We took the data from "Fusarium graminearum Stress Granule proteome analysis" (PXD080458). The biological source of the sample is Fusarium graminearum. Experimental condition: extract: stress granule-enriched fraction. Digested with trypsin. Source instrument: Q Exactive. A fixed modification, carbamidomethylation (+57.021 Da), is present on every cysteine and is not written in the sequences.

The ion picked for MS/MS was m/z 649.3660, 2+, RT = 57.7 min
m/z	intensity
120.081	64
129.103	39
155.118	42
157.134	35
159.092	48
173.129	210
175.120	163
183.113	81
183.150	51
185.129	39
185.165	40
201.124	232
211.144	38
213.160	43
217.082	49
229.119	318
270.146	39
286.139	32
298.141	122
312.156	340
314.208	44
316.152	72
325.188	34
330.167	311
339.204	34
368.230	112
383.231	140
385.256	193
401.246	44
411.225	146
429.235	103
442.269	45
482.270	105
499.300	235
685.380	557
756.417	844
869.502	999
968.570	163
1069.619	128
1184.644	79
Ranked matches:
1. LDTVLAWNPLR, secure
Modifications: none
Elemental formula: C60H96N16O16
Monoisotopic mass: 1296.7190 Da
Precursor error: -1.2 ppm
Explained intensity: 88%
Bond coverage: 9 of 10
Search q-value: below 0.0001
From protein: 2'-phosphotransferase (FUG_LOCUS245012, A0A4E9ECV8)
Residues: 1294-1304
Taxon: Gibberella zeae
Residues whose order the peaks leave open: P9-L10
Fragment assignments: 175.120: y1, 385.256: y3, 499.300: y4, 685.380: y5, 756.417: y6, 869.502: y7, 968.570: y8, 1069.619: y9, 1184.644: y10, 229.119: b2, 330.167: b3, 429.235: b4, 368.230: y3-NH3, 482.270: y4-NH3, 312.156: b3-H2O, 411.225: b4-H2O, 201.124: a2, 157.134: int(LA-CO), 183.150: int(PL-CO), 185.129: int(LA), 185.165: int(VL-CO), 211.144: int(PL), 213.160: int(VL), 217.082: int(DT), 298.141: int(DTV-H2O), 314.208: int(TVL), 316.152: int(DTV), 325.188: int(NPL), 159.092: immonium W